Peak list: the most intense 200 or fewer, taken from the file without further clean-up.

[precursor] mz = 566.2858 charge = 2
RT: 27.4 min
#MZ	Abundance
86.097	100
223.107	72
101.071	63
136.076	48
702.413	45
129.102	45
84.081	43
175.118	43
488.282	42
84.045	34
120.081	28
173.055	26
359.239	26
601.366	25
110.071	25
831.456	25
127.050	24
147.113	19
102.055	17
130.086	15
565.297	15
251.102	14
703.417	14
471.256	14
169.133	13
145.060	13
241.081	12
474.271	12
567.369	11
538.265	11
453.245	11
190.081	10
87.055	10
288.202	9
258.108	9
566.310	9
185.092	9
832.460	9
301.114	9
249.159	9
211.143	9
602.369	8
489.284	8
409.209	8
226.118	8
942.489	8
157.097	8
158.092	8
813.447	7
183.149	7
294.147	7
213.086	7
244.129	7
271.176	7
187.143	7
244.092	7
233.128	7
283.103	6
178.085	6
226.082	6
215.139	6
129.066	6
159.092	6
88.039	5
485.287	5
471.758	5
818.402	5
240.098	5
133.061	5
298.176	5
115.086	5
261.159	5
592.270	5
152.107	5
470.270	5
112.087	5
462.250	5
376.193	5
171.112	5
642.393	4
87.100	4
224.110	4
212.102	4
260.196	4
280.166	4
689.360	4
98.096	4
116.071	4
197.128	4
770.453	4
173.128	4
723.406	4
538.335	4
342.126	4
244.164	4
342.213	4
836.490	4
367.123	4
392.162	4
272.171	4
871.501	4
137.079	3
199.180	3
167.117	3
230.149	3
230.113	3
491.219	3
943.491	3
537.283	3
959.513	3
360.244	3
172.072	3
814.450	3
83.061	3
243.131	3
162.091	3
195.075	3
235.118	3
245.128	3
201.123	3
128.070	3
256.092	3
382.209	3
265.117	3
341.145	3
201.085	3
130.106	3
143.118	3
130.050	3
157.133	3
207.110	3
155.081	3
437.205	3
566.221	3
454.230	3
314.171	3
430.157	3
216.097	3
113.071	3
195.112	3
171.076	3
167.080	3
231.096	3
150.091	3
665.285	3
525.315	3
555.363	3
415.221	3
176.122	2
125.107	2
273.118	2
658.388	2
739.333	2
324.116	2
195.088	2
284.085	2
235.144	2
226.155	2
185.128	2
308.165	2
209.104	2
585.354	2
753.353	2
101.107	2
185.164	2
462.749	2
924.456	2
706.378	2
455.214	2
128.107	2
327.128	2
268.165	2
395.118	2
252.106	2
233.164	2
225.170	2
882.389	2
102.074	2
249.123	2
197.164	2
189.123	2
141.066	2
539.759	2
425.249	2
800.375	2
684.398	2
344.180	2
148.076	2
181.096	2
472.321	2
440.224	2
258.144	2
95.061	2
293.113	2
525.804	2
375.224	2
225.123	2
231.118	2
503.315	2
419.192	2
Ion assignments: 175.118 -> y1 +R; 288.202 -> y2 +L; 359.239 -> y3 +A; 488.282 -> y4 +E; 601.366 -> y5 +I; 702.413 -> y6 +T; 831.456 -> y7 +E; 959.513 -> y8 +Q; 173.055 -> b2 +GD; 301.114 -> b3 +Q; 430.157 -> b4 +E; 158.092 -> y1-17; 271.176 -> y2-17; 342.213 -> y3-17; 470.270 -> y4-18; 471.256 -> y4-17; 684.398 -> y6-18; 813.447 -> y7-18; 942.489 -> y8-17; 283.103 -> b3-18; 284.085 -> b3-17; 145.060 -> a2; 273.118 -> a3; 314.171 -> internal IEA; 344.180 -> internal ETI; 415.221 -> internal TIEA; 84.045 -> imm. E-18; 86.097 -> imm. L/I; 88.039 -> imm. D; 101.071 -> imm. Q; 102.055 -> imm. E; 112.087 -> imm. R-17; 87.100 -> imm. L/I M+1; 102.074 -> imm. Q M+1; 176.122 -> y1 M+1; 360.244 -> y3 M+1; 489.284 -> y4 M+1; 602.369 -> y5 M+1; 703.417 -> y6 M+1; 814.450 -> y7-18 M+1; 832.460 -> y7 M+1; 943.491 -> y8-17 M+1
Best hit: GDQETIEALR
Match confidence: 0.99
Theoretical neutral mass: 1130.5568 Da; Cleavages seen: 8 of 9; Taxon: Saccharomyces cerevisiae; Measured neutral mass: 1130.557 Da; Order not shown by the fragments: G1-D2

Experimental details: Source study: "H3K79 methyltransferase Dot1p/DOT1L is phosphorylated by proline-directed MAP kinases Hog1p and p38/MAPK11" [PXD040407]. Organism(s): Saccharomyces cerevisiae. Sample conditions: material: purified Dot1p protein (gel band). The peptides result from digestion with trypsin. The spectra were recorded on Q Exactive HF.